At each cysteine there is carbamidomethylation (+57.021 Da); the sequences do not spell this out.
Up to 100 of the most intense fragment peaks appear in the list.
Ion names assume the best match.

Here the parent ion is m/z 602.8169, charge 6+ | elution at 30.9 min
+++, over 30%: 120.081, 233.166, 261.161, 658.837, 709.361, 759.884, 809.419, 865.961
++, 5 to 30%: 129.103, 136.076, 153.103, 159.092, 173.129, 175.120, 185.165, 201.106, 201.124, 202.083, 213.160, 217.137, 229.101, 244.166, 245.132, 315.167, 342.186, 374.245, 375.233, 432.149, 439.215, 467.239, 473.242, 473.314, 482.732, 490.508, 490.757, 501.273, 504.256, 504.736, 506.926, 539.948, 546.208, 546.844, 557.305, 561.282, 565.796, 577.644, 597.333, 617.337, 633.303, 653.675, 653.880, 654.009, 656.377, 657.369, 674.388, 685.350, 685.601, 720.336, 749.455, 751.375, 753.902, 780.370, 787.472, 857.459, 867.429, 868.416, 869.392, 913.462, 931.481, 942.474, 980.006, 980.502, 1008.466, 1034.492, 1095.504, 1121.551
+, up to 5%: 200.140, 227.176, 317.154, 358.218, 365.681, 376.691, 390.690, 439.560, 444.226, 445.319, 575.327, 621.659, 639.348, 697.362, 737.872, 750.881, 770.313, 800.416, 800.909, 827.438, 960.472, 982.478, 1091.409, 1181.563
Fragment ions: 175.120 -> y1 +R, 749.455 -> y6, 375.233 -> y6++, 501.273 -> y8++ +HD, 565.796 -> y9++ +E, 658.837 -> y10++ +W, 439.560 -> y10+++, 709.361 -> y11++ +T, 473.242 -> y11+++, 759.884 -> y12++ +T, 506.926 -> y12+++, 809.419 -> y13++ +V, 539.948 -> y13+++, 865.961 -> y14++ +L, 577.644 -> y14+++, 931.481 -> y15++ +M, 980.006 -> y16++ +P, 653.675 -> y16+++, 913.462 -> y22+++, 942.474 -> y23+++ +S, 261.161 -> b2 +IF, 374.245 -> b3 +L, 473.314 -> b4 +V, 674.388 -> b6 +SN, 787.472 -> b7 +L, 753.902 -> b13++, 827.438 -> b14++ +F, 750.881 -> y12-H2O++, 751.375 -> y12-NH3++, 800.416 -> y13-H2O++, 800.909 -> y13-NH3++, 656.377 -> b6-H2O, 657.369 -> b6-NH3, 233.166 -> a2, 445.319 -> a4, 173.129 -> internal LS-CO, 185.165 -> internal LV-CO, 201.106 -> internal PM-CO, 201.124 -> internal LS, 202.083 -> internal SN, 213.160 -> internal LV, 217.137 -> internal ML-CO, 229.101 -> internal PM, 245.132 -> internal ML, 315.167 -> internal SNL, 342.186 -> internal PML, 633.303 -> internal PTRYD, 780.370 -> internal PTRYDF, 120.081 -> imm(F), 136.076 -> imm(Y), 159.092 -> imm(W), 654.009 -> y16+++ iso1, 980.502 -> y16++ iso1
Proposed sequence: IFLVSNLSPTRYDFPMLVTTWEHDLPAHRR
How sure: 99%
Theoretical neutral mass: 3610.8507 Da
Backbone bonds with an ion: 18 of 29
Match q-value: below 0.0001
Protein: Interferon-inducible GTPase 5 (Irgc, Q8C262)
Species: Mus musculus
Order not shown by the fragments: I1-F2, S5-N6, P9-D13, H23-D24, L25-R29

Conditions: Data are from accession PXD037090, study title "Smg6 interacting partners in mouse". Sample organism: Mus musculus. Experimental condition: material: chromatoid body from testis; genotype: control (Smg6 floxed, Ngn3-Cre negative); extract: DDX4 immunoprecipitation (chromatoid body isolation). The proteins underwent trypsin digestion. Instrument: LTQ Orbitrap Elite (fragmentation by HCD).